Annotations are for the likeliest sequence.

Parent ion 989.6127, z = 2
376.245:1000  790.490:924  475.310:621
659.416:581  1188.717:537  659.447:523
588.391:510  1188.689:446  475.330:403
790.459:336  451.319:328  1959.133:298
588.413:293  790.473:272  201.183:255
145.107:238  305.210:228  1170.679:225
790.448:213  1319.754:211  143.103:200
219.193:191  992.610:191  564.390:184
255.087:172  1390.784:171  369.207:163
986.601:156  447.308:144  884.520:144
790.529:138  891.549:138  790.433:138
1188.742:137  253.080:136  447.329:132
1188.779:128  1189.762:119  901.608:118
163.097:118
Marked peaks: {"451.319": "y1", "790.490": "y4", "891.549": "y5", "992.610": "y6", "1188.717": "y8", "1319.754": "y9", "1390.784": "y10", "376.245": "b1", "475.310": "b2", "588.413": "b3", "659.447": "b4", "790.473": "b5", "986.601": "b7", "1188.689": "b9", "1170.679": "b9-H2O", "447.329": "a2"}
What it could be:
1. [+304.2054]-AVIAMPVTTPEIK[+304.2054] [99%]
Modifications: an iTRAQ 8-plex tag on the N-terminus and an iTRAQ 8-plex tag on K13; Explained intensity: 54%; Bonds covered: 9 of 12; Source protein: Threonine dehydratase (Ahy_A02g005563, A0A445E735); Location: 214-226; Neutral mass: 1977.211 Da; Order not fixed by the main ion series: P6-V7, P10-I12

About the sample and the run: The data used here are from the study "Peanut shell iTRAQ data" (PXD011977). Species: Arachis hypogaea. Conditions of this sample: run type: fraction series; material: shell; extract: high-pH reversed-phase peptide fraction; itraq channels: mixed treatment conditions. Proteins were cut into peptides with trypsin. What were the spectra measured on? TripleTOF 5600.